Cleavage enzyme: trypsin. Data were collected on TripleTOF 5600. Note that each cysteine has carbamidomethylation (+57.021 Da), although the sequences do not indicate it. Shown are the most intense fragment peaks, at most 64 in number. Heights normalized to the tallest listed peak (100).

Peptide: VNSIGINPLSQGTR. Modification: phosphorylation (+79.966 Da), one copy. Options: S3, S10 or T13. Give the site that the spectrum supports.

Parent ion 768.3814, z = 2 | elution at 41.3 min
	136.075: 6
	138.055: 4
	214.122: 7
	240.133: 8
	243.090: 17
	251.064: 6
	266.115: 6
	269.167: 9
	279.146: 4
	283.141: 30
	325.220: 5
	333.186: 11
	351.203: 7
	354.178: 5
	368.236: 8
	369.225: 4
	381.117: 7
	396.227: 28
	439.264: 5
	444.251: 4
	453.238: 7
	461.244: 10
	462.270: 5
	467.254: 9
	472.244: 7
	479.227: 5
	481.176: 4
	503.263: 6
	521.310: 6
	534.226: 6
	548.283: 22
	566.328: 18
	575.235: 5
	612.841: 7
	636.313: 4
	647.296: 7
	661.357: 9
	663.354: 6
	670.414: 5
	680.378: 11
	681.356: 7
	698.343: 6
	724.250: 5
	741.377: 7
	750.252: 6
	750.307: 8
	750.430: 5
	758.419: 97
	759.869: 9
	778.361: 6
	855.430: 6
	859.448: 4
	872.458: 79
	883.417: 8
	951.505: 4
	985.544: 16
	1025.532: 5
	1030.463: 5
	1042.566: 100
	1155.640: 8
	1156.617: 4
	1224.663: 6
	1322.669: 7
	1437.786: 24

S3 fits y7 at 758.419, y8 at 872.458 and y10 at 1042.566; the alternative, S10, fails to. y7 at 758.419, y8 at 872.458 and y10 at 1042.566: consistent with S3, not with T13. Modification site S3, peptide VNS(ph)IGINPLSQGTR.

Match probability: 0.99
Peak assignments: 214.122 (b2); 283.141 (b3-98); 333.186 (y3); 381.117 (b3); 396.227 (b4-98); 453.238 (b5-98); 461.244 (y4); 548.283 (y5); 566.328 (b6-98); 612.841 (y12-98(2+)); 661.357 (y6); 680.378 (b7-98); 741.377 (y7-17); 758.419 (y7); 759.869 (p-17(2+)); 778.361 (b7); 855.430 (y8-17); 872.458 (y8); 985.544 (y9); 1025.532 (y10-17); 1042.566 (y10); 1155.640 (y11); 1224.663 (y12-98); 1322.669 (y12)